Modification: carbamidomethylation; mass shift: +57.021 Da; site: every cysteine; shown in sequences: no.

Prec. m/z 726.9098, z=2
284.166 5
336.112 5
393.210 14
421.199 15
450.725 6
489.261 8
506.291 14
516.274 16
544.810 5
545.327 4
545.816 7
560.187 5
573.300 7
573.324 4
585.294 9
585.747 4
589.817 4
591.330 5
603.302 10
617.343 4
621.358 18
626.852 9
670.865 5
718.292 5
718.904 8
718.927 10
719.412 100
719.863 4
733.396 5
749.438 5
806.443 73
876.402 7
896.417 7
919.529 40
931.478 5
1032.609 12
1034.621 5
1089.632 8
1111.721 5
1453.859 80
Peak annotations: 284.166 [y2 +HK], 719.412 [y6], 806.443 [y7 +S], 919.529 [y8 +L], 1032.609 [y9 +L], 1089.632 [y10 +G], 545.327 [y10²⁺], 626.852 [y11²⁺ +Y], 421.199 [b4], 516.274 [b5-H2O], 393.210 [a4]
Potential peptides:
  LSYGLLSPPQLHK 0.99
Modified residues: none
Formula: C68H109N17O18
Calculated monoisotopic mass: 1451.8136 Da
Precursor mass error: -5.9 ppm
Share of listed intensity explained: 53%
Bond coverage: 7 of 12
Neutral mass: 1451.805 Da

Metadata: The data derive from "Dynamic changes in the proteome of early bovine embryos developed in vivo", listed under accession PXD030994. Sample species: Bos taurus. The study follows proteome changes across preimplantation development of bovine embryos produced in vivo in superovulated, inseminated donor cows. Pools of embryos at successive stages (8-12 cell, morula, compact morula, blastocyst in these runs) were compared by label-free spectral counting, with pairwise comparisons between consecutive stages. The sample: strain: Holstein (donor dams); material: pooled embryos; setting: developed in vivo; time: 8-12 cell stage. The digestion used trypsin. The instrument in this experiment was timsTOF Pro.